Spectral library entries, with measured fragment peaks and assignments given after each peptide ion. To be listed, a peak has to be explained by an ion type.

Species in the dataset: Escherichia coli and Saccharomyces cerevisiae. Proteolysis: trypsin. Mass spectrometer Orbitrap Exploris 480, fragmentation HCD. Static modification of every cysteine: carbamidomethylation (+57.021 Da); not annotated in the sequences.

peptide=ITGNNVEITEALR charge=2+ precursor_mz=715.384
172.072 5 internal-GN
175.118 22 y1
187.144 29 a2
215.139 22 b2
254.150 8 b3-H2O
286.115 6 internal-GNN
359.243 12 y3
387.161 7 internal-TGNN
483.219 11 b5-NH3
488.283 9 y4
500.247 5 b5
582.297 4 b6-NH3
589.330 38 y5
599.319 5 b6
702.412 43 y6
813.450 11 y7-H2O
831.456 100 y7
841.443 6 b8
930.521 34 y8
1044.570 20 y9
1158.623 6 y10
1198.621 12 y11-NH3
1215.639 44 y11
1316.687 14 y12
Probability correct: 99%

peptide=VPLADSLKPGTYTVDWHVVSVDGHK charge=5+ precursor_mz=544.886
129.102 46 y1-H2O
130.087 17 y1-NH3
136.076 62 imm(Y)
147.113 35 y1
159.092 56 imm(W)
197.128 10 b2
284.173 14 y2
341.193 14 y3
384.225 8 internal-KPGT
439.171 9 internal-DWH
452.274 23 b9-H2O²⁺
456.220 16 y4
489.264 18 y9²⁺
538.239 11 internal-VDWH
540.316 9 b11²⁺
555.297 11 y5
582.304 12 y10²⁺
639.815 23 y11²⁺
642.325 17 y6
689.352 20 y12²⁺
739.874 16 y13²⁺
741.387 27 y7
840.460 18 y8
903.541 100 b9-H2O
939.954 8 y17-H2O²⁺
977.526 12 y9
Probability correct: 99%

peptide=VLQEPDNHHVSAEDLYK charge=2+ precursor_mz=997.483
129.103 18 y1-H2O
136.076 28 imm(Y)
147.113 55 y1
185.165 52 a2
213.160 23 b2
258.108 51 internal-QE
310.177 58 y2
341.219 56 b3
423.260 48 y3
470.265 29 b4
762.857 58 y13²⁺
763.356 70 y13²⁺ iso1
777.841 18 b14-NH3²⁺
786.356 49 b14²⁺
818.876 26 y14-NH3²⁺
825.397 41 y7
882.892 36 y15-NH3²⁺
924.443 35 b16²⁺
947.945 25 y16²⁺
1061.517 49 y9
1169.579 25 b10
1524.707 100 y13
Probability correct: 99%